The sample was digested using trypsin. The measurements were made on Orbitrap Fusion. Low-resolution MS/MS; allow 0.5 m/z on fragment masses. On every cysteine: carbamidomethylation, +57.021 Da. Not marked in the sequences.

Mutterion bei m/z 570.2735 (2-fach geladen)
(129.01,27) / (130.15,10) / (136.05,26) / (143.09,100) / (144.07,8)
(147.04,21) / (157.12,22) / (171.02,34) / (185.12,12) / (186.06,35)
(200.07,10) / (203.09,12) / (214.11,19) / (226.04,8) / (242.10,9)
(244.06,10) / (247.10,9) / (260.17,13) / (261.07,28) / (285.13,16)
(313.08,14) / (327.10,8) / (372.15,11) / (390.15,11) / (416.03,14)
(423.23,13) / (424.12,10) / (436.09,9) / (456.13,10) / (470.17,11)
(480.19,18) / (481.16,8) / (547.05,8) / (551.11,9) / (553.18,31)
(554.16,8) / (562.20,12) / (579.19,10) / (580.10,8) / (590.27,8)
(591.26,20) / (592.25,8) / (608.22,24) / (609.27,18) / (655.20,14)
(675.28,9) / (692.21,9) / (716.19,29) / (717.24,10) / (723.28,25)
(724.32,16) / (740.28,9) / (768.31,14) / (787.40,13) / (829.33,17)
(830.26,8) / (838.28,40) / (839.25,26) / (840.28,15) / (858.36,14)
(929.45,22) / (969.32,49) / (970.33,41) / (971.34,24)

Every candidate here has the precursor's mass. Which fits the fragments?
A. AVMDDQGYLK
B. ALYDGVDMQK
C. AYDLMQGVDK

A, namely AVMDDQGYLK.

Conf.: 99%
Peak annotations: 147.04 (y(1)), 260.17 (y(2)), 423.23 (y(3)), 480.19 (y(4)), 608.22 (y(5)), 723.28 (y(6)), 838.28 (y(7)), 969.32 (y(8)), 171.02 (b(2)), 129.01 (y(1)-18), 242.10 (y(2)-18), 591.26 (y(5)-17), 143.09 (a(2)), 136.05 (imm. Y), 592.25 (y(5)-17+i), 839.25 (y(7)+i)